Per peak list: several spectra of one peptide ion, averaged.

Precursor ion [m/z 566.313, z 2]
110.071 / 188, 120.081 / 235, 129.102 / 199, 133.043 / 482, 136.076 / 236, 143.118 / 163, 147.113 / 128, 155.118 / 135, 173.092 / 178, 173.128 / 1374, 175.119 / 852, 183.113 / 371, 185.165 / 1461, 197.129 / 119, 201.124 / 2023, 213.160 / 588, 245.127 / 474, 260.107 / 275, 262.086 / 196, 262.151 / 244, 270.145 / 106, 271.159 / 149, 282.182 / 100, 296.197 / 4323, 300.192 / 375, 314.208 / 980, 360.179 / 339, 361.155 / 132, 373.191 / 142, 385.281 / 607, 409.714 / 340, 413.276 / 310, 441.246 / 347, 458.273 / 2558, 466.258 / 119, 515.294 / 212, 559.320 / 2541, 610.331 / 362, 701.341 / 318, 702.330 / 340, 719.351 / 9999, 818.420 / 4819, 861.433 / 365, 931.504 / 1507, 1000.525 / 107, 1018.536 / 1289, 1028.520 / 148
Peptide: LSLVC[Carbamidomethyl]TPVSR (0.99)
Mods: carbamidomethylation on C5 | Monoisotopic mass: 1130.6118 Da | Matched intensity: 94% | Bonds covered: 8 of 9
Labelled peaks: 175.119 is y1; 262.151 is y2; 458.273 is y4; 559.320 is y5; 719.351 is y6; 360.179 is y6++; 818.420 is y7; 409.714 is y7++; 931.504 is y8; 466.258 is y8++; 1018.536 is y9; 201.124 is b2; 314.208 is b3; 413.276 is b4; 245.127 is y2-NH3; 441.246 is y4-NH3; 271.159 is y5-H2O++; 701.341 is y6-H2O; 702.330 is y6-NH3; 1000.525 is y9-H2O; 183.113 is b2-H2O; 296.197 is b3-H2O; 173.128 is a2; 385.281 is a4; 185.165 is internal LV-CO; 197.129 is internal PV; 213.160 is internal LV; 260.107 is internal VC[Carbamidomethyl]; 262.086 is internal C[Carbamidomethyl]T; 282.182 is internal SLV-H2O; 300.192 is internal SLV; 361.155 is internal VC[Carbamidomethyl]T; 373.191 is internal LVC[Carbamidomethyl]; 133.043 is imm C(cam)

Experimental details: The origin of the sample is Homo sapiens. Fragmentation technique: HCD.